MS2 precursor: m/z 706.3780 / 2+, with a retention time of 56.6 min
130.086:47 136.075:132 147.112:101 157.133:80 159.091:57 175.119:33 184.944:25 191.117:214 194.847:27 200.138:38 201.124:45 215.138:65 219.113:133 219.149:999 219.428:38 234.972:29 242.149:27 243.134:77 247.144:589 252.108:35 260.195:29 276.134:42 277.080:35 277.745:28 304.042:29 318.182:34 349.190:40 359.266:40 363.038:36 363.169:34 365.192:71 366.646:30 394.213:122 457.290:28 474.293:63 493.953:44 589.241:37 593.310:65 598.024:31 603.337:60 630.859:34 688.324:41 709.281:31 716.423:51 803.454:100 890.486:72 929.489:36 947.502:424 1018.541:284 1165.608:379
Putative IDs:
- FVFAGSSLEDVLK - 0.99
Elemental formula: C66H102N14O20 | Cleavages seen: 11 of 12 | Organism: Mus musculus | Neutral mass: 1410.741 Da | Order not shown by the fragments: F1-V2
Annotated peaks: 219.15 a2, 247.14 b2, 947.50 y9, 1165.61 y11, 1018.54 y10, 191.12 int(FA-CO), 219.11 int(FA), 394.21 b3, 147.11 y1, 803.45 y7, 243.13 int(LE), 890.49 y8, 215.14 int(LE-CO), 474.29 y4, 603.34 y5, 716.42 y6, 130.09 y1-NH3, 201.12 int(SL), 276.13 int(FAG), 359.27 y3, 929.49 y9-H2O, 318.18 int(VFA), 363.17 int(FAGS), 260.20 y2

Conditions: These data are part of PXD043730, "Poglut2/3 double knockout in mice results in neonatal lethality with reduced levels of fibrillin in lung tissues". The sample is from Mus musculus. The proteins had been digested by trypsin. MS instrument: Q Exactive | fragmentation: HCD.